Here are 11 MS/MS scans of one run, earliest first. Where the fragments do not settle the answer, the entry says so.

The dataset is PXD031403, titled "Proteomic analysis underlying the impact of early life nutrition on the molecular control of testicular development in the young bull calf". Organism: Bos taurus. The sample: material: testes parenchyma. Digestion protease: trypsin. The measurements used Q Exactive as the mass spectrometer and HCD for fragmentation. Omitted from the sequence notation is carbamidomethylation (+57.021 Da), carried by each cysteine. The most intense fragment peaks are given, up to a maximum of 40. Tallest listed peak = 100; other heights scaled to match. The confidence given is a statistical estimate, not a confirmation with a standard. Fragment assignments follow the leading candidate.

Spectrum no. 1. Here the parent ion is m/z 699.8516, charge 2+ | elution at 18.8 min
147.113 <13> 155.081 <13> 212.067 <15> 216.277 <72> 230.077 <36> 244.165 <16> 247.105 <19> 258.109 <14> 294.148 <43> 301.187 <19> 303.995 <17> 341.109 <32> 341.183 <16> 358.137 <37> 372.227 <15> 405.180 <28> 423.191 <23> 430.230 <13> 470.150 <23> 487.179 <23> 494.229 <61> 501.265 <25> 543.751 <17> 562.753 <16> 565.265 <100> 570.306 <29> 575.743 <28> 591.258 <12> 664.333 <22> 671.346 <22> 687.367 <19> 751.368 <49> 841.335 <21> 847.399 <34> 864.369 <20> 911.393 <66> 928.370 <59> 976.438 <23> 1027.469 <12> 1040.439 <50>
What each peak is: no assignments
Peptide matches: unidentified
A peptide near this m/z would explain some peaks: DNQECSVAAEM[Oxidation]K, 2+, precursor 699.29. Ions: y1 147.113, b2 230.077, y2 294.148, b3 358.137, y3 423.191, b4 487.179, y4 494.229, y5 565.265, y6 664.333, y7 751.368, y8 911.393, y9 1040.439

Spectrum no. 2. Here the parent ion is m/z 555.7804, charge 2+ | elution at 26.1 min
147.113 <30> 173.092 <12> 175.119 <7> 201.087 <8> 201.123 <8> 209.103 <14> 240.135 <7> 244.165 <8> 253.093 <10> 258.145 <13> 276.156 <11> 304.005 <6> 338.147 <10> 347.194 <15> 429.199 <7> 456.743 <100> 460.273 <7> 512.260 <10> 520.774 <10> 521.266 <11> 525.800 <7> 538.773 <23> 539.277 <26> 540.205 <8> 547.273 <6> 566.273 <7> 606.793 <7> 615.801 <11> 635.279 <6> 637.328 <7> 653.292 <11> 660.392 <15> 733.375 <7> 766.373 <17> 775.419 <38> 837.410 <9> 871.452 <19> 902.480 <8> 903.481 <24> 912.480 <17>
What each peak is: no assignments
Peptide matches: unidentified

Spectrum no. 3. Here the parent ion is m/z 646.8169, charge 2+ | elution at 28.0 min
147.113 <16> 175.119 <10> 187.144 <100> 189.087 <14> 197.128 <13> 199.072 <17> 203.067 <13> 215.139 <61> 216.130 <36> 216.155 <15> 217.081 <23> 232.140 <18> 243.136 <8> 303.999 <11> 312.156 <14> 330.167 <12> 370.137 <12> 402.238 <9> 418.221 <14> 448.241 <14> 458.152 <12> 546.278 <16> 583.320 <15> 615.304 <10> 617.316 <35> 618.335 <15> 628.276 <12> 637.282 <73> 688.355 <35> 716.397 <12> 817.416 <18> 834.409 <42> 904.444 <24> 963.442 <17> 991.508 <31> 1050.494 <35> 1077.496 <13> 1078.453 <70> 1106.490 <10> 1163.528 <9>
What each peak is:
147.113 y1
448.241 y4
834.409 y8
1050.494 y10
243.136 b2
330.167 b3
312.156 b3-18
215.139 a2
Peptide matches: {"EISESEAVATEK": 0.85}
Explained intensity: 22% | Source protein: DNA excision repair protein ERCC-5 (ERCC5, Q3B7N6)

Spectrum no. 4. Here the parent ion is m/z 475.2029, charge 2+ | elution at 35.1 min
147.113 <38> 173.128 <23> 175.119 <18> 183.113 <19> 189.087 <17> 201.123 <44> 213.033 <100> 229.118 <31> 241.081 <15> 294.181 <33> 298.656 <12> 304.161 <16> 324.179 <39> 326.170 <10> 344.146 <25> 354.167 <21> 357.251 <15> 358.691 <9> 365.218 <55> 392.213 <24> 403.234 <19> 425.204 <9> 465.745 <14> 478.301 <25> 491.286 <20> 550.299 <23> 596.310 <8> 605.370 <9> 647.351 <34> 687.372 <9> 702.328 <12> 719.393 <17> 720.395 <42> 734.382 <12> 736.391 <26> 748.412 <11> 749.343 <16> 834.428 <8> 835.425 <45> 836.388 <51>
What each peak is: no assignments
Peptide matches: none found

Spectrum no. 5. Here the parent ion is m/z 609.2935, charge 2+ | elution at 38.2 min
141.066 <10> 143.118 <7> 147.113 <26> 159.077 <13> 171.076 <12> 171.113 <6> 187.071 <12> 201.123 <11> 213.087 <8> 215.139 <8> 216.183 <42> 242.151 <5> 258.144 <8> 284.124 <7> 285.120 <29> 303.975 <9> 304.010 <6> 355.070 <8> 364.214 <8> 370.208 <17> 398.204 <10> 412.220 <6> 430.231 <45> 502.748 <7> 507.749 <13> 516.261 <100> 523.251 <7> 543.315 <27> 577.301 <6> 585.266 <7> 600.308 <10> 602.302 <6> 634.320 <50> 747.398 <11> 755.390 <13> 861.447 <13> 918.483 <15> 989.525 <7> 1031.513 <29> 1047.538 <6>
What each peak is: no assignments
Peptide matches: unidentified

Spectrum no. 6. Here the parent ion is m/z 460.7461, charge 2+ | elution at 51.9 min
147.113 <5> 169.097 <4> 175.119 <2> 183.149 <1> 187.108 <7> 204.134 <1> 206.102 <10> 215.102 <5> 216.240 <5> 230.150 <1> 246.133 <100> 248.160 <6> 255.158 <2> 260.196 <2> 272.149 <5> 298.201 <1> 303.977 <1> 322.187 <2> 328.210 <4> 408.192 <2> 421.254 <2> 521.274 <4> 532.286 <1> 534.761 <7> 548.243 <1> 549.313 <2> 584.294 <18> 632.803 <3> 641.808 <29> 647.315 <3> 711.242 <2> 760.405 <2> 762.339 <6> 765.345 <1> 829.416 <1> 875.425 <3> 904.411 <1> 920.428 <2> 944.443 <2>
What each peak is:
175.119 y1
322.187 y2
421.254 y3
549.313 y4
532.286 y4-17
Peptide matches: {"EELQVFR": 0.75}

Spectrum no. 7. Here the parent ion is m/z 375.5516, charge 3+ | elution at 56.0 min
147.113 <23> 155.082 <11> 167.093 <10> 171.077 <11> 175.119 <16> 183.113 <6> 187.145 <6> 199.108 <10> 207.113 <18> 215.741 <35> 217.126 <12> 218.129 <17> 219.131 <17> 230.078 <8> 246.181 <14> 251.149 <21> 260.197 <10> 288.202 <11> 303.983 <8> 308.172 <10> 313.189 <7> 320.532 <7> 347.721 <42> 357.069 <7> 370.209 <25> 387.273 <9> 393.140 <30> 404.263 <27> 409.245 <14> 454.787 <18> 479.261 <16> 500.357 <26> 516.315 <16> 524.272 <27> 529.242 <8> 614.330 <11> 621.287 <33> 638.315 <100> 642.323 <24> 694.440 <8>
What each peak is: no assignments
Peptide matches: no confident match

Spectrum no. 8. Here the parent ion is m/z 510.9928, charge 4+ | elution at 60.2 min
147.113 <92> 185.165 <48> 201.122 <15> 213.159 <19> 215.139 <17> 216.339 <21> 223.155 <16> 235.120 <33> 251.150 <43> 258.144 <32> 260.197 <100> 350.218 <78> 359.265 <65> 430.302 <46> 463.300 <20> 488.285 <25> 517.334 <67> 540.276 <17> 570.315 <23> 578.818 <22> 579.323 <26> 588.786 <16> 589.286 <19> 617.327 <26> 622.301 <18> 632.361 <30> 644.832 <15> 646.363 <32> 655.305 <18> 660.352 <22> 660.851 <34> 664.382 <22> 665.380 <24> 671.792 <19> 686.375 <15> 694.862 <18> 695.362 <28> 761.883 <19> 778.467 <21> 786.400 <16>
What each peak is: no assignments
Peptide matches: unassigned
A peptide near this m/z would explain some peaks: VIHLSNLPHSGYSDSAVLK, 4+, precursor 510.02. Ions: y1 147.113, b2 213.159, y2 260.197, b3 350.218, y3 359.265, y4 430.302, b4 463.300, y5 517.334, y6 632.361, b6 664.382

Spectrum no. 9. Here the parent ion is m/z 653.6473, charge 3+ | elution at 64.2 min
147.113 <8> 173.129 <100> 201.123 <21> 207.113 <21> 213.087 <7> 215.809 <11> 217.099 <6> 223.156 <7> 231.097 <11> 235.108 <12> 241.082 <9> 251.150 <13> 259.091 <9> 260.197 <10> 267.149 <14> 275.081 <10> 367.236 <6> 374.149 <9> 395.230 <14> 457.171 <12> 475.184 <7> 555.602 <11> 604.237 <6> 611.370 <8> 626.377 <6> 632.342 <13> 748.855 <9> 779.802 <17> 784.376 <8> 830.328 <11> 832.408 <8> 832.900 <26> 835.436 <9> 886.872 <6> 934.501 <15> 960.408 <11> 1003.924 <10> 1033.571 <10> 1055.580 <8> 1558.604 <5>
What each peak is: no assignments
Peptide matches: unidentified

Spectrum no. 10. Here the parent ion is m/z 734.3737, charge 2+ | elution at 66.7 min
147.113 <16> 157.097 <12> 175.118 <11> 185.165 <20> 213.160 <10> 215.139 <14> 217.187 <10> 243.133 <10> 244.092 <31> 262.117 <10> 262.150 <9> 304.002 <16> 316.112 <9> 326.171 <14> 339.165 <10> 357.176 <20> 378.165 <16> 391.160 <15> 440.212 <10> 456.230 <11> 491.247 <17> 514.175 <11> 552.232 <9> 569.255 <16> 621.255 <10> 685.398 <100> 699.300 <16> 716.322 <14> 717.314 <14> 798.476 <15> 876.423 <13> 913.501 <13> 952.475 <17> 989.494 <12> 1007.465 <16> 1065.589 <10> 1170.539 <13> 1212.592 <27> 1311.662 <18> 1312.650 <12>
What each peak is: no assignments
Peptide matches: no confident match

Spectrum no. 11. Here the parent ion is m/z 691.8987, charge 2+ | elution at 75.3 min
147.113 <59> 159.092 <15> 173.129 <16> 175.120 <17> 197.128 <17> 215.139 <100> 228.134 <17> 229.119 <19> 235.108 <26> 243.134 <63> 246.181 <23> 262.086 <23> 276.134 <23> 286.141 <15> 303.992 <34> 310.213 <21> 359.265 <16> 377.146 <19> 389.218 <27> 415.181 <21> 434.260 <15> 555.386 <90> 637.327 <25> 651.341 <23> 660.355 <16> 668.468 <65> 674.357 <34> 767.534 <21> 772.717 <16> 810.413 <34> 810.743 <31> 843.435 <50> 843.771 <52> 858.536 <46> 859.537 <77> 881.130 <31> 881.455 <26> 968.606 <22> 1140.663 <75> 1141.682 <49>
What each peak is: no assignments
Peptide matches: not identified